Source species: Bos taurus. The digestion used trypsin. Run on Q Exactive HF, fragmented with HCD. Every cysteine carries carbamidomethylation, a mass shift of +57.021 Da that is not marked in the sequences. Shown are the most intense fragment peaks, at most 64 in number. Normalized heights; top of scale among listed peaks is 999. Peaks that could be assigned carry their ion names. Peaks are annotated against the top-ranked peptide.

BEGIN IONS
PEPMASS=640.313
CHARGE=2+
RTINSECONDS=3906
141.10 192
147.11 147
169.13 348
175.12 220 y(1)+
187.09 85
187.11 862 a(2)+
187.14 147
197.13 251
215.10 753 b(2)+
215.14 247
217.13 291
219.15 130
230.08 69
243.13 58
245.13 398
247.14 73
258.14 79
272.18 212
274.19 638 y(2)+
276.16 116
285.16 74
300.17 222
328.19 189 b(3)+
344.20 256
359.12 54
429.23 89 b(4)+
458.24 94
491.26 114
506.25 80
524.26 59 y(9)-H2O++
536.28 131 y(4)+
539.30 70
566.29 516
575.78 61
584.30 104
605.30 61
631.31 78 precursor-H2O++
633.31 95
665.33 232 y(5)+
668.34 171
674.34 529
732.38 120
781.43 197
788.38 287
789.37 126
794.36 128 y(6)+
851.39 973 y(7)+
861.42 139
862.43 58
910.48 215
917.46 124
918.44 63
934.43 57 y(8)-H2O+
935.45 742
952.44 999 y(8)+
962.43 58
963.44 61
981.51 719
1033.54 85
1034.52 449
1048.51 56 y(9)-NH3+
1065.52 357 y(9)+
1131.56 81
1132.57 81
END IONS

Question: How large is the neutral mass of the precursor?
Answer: The calculation (m/z − 1.00728) × 2 returns 1278.611 Da.

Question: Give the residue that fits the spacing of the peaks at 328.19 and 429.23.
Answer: The residue mass of threonine (T) is 101.05, which matches the gap of 101.04.

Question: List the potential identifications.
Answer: DVLTGEEFDVR [secure]
Probably mixed in: LWAEIENLHR, 2+, precursor 640.84. Ions: 300.17 b(2)+, 539.30 y(4)+, 668.34 y(5)+, 781.43 y(6)+, 910.48 y(7)+, 981.51 y(8)+